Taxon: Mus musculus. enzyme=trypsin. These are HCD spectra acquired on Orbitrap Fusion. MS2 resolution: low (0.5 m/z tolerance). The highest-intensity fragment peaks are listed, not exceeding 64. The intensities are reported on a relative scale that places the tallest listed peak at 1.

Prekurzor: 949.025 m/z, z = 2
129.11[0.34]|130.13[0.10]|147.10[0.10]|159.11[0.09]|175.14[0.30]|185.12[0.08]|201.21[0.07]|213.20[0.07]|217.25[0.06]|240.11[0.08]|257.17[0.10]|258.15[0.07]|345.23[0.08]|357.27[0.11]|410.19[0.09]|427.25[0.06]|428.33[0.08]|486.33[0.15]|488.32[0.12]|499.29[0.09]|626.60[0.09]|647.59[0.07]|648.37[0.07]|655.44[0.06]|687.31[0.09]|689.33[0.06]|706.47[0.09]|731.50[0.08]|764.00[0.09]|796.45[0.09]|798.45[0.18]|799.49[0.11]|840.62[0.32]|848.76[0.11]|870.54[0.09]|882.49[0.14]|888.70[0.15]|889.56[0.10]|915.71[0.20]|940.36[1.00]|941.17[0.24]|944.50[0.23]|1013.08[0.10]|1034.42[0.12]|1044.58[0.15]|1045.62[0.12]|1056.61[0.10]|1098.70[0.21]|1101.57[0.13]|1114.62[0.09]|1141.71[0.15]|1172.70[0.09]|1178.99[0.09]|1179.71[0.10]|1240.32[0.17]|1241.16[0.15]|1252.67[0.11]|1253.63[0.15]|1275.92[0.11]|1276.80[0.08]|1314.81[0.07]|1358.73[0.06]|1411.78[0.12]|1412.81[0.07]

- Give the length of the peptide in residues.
  The peptide is 17 residues long.

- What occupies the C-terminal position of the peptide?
  Arginine, written R.

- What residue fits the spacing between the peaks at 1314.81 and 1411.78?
  Between the peaks lies a gap of 96.97, matching proline (P), for which the residue mass is 97.05.

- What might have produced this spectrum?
  LSREPSFVVVHFAGPVR (confidence 99%)

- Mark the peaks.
  m/z 175.14: y1
m/z 428.33: y4
m/z 499.29: y5
m/z 882.49: y8
m/z 1314.81: y12
m/z 1411.78: y13
m/z 706.47: y13++
m/z 201.21: b2
m/z 357.27: b3
m/z 486.33: b4
m/z 1114.62: b10
m/z 626.60: b11++
m/z 764.00: b14++
m/z 257.17: y2-NH3
m/z 410.19: y4-H2O
m/z 940.36: precursor-H2O++
m/z 1412.81: y13 isotope

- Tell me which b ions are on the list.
  b2, b3, b4, b10, b11 and b14.